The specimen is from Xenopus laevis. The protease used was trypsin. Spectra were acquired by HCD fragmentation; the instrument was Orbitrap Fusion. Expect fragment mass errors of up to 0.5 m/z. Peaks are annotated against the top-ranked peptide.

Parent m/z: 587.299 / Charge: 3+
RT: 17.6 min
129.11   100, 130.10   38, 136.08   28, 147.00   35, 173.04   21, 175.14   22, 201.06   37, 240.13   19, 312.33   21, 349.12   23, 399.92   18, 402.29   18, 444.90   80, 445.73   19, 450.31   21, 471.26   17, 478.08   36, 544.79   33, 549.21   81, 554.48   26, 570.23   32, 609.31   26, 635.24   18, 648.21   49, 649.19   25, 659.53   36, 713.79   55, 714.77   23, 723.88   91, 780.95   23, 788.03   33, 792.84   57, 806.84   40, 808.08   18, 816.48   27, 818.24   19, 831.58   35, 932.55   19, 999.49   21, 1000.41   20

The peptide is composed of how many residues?
17 amino acid residues.

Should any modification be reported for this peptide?
The answer is no.

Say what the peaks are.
[(175.14, "y1 +R"), (349.12, "y3 +SS"), (478.08, "y4 +E"), (549.21, "y5 +A"), (648.21, "y6 +V"), (818.24, "y8 +GL"), (201.06, "b2 +AE"), (999.49, "b10"), (173.04, "a2"), (649.19, "y6 M+1")]

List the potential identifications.
- AEAQEKGDLGLVAESSR | 99%

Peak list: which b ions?
b2 and b10.

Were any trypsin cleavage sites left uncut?
No cut occurred after K6, so the count is 1.

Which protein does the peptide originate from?
DNA ligase 1 (lig1, P51892), residues 524 to 540; it is shared, with other genes numbering 1.

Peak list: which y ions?
y1, y3, y4, y5, y6 and y8.